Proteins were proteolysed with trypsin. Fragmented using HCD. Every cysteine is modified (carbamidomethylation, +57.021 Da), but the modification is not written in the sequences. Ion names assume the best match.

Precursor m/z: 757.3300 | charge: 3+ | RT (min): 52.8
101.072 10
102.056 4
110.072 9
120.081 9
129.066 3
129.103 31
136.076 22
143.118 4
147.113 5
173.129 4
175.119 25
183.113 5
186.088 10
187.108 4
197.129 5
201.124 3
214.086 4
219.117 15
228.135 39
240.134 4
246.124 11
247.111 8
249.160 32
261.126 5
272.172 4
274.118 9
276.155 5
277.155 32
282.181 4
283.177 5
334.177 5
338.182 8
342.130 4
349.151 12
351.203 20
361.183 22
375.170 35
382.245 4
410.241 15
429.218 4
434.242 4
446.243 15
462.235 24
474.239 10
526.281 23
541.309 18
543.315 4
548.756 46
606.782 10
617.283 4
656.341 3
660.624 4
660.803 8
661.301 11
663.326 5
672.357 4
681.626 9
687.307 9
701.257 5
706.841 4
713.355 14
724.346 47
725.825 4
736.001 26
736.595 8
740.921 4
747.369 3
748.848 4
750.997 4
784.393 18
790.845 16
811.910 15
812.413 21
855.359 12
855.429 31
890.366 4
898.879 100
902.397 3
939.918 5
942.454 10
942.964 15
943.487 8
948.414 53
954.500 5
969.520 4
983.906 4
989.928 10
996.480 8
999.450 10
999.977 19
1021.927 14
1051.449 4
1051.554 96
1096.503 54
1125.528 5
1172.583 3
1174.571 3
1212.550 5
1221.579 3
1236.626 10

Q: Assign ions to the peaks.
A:
| m/z | ion |
|---|---|
| 101.072 | Q immonium |
| 102.056 | E immonium |
| 110.072 | H immonium |
| 175.119 | y1 |
| 228.135 | b3 |
| 361.183 | y3 |
| 375.170 | b4 |
| 410.241 | b5-CH4SO |
| 446.243 | a5 |
| 474.239 | b5 |
| 548.756 | y11++ |
| 617.283 | y12++ |
| 660.803 | y13++ |
| 661.301 | y13++ isotope |
| 681.626 | y19+++ |
| 687.307 | y7 |
| 736.001 | parent-CH4SO+++ |
| 790.845 | y15++ |
| 855.359 | y16++ |
| 890.366 | y17-NH3++ |
| 898.879 | y17++ |
| 902.397 | y9 |
| 948.414 | y18++ |
| 989.928 | y19-CH4SO++ |
| 999.450 | y10 |
| 1021.927 | y19++ |
| 1096.503 | y11 |

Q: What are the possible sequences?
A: GGLM(ox)VSEMESHPPSQGPGDGER (99%)